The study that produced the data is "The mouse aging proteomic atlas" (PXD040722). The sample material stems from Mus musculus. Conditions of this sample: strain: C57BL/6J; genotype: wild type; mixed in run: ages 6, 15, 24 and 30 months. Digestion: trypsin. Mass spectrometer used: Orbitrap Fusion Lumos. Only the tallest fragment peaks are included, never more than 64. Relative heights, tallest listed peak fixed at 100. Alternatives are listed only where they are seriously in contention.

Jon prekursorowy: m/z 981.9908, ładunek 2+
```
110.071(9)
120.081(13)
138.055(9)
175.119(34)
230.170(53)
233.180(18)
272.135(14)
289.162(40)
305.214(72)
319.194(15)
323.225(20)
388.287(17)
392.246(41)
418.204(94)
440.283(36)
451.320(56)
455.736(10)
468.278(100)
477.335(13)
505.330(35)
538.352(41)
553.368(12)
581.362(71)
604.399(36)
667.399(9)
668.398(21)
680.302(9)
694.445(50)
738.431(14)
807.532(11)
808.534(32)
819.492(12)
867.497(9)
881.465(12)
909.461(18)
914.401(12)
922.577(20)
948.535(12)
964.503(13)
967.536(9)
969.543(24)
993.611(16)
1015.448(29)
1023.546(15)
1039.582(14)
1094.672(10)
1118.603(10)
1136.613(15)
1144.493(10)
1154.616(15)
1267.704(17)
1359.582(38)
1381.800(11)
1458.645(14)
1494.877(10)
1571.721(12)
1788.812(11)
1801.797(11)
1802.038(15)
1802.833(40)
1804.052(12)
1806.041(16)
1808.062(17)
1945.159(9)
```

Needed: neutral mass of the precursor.
1961.967 Da = 2 × (m/z − 1.00728).

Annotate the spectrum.
y1 at 175.119, y2 at 289.162, y3 at 418.204, y5 at 680.302, y7 at 914.401, y8 at 1015.448, y9 at 1144.493, y11 at 1359.582, y12 at 1458.645, y13 at 1571.721, b1 at 392.246, b2 at 505.330, b3 at 604.399, b5 at 819.492, b6 at 948.535, b8 at 1136.613, y2-NH3 at 272.135, b8-H2O at 1118.603, a2 at 477.335, Imm-F at 120.081, intact tag at 305.214

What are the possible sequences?
(+304.21)-SLVSQETSFFDENR [99%]

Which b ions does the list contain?
b1, b2, b3, b5, b6 and b8.